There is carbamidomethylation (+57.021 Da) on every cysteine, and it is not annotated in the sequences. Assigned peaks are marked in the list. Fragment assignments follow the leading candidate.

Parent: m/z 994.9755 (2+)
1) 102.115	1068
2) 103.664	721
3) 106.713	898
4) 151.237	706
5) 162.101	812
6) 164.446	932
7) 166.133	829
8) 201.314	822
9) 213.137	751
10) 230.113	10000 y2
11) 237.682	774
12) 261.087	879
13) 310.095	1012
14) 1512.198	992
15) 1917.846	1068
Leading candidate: NNKGDIVNAIMELTMDPN
Confidence in the match: 60%
Close rivals: none in contention
Measured neutral mass: 1987.936 Da

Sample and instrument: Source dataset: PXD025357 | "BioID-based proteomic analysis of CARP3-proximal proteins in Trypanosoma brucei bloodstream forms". Material from Trypanosoma brucei was analysed. Sample conditions: material: cells; time: bloodstream form. Proteins were proteolysed with trypsin. The measurements were made on Q Exactive. The software merged each recognised isotope cluster into one peak at charge 1.